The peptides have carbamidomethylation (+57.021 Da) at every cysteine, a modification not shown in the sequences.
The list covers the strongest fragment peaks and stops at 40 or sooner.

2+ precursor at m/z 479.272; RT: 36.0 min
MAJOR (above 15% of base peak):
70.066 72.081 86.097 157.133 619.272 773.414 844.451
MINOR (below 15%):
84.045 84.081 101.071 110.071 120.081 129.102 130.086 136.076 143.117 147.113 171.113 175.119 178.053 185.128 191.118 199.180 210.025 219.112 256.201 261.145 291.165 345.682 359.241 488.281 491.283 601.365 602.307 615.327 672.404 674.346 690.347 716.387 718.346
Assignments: 175.119 = y1, 359.241 = y3, 488.281 = y4, 601.365 = y5, 716.387 = y6, 773.414 = y7, 844.451 = y8, 185.128 = b2, 157.133 = a2, 84.045 = immonium E-H2O, 86.097 = immonium L/I
Rank 1: LAGDLELAR (confident, 99%)
Modifications: none | Monoisotopic mass: 956.5291 Da | Intensity explained: 46% | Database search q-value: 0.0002 | Source protein: Serine protease (RAM_31450, A0A9R0P1Y7) | Protein positions: 462-470 | Observed mass: 956.529 Da

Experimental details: Biological source: Amycolatopsis mediterranei S699. Cells lysed in SDS/DTT buffer with heat-freeze cycles and bead beating, acetone/TCA precipitation, trypsin digestion (in-solution or in-gel), nanoLC C18 reversed-phase with data-dependent MS/MS on an Orbitrap. Experimental condition: material: cells. Proteins were proteolysed with trypsin. Recorded on Q Exactive.